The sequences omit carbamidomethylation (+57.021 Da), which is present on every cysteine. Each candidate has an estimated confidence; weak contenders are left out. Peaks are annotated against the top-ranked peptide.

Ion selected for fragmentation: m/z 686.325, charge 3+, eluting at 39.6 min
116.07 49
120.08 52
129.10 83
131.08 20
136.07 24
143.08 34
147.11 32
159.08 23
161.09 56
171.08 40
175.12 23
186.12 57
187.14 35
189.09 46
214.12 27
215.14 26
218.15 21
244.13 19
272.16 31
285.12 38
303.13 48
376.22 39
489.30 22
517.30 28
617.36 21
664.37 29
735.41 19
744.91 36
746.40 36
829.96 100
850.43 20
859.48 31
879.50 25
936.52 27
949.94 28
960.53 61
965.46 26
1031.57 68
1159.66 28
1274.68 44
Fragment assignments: 175.12 y1 +R, 517.30 y4 +TQL, 664.37 y5 +F, 735.41 y6 +A, 850.43 y7 +D, 965.46 y8 +D, 949.94 y16^2, 159.08 b2 +GT, 131.08 a2, 120.08 imm. F
Peptide call: GTSTMTRDEIDDAFTQLR, probability 0.90
PTMs: none | Calculated monoisotopic mass: 2055.9531 Da | Backbone bonds with an ion: 7 of 17 | Order taken from the database: G1-T2, S3-I10, T15-L17

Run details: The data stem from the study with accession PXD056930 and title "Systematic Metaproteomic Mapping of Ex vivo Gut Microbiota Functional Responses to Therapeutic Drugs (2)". The proteins had been digested by trypsin. How were the spectra acquired? On Orbitrap Exploris 480, using HCD.